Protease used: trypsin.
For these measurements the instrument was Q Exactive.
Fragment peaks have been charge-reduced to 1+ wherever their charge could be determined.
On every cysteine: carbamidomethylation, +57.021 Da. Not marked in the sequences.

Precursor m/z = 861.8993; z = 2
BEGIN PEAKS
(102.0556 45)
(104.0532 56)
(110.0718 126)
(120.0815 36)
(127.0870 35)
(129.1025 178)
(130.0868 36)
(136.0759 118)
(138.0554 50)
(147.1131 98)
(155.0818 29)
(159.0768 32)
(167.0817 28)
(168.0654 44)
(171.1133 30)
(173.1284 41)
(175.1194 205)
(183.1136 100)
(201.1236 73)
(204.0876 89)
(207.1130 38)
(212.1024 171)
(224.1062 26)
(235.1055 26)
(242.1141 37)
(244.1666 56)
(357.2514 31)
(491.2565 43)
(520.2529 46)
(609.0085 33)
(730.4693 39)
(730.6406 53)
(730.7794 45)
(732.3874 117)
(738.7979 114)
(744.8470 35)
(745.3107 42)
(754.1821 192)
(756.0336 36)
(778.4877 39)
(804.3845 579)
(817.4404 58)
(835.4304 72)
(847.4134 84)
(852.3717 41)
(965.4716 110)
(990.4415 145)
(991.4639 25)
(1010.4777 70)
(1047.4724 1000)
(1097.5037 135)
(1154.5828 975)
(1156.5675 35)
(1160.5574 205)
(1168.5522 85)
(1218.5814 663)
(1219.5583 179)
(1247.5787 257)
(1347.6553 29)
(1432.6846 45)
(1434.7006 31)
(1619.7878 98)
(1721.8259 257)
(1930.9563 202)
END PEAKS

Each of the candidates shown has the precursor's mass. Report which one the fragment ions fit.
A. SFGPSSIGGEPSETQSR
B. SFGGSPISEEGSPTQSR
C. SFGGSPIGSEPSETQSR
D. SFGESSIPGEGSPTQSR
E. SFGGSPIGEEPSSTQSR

SFGPSSIGGEPSETQSR, labeled A.

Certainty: almost certain, 99%
Ion assignments: imm E = 102.0556, imm F = 120.0815, y1+ = 175.1194, a2+ = 207.1130, b2+ = 235.1055, internal GPS = 242.1141, y4+ = 491.2565, y15++ = 744.8470, y7+ = 804.3845, y9+ = 990.4415, y10+ = 1047.4724, y11+ = 1160.5574, y12+ = 1247.5787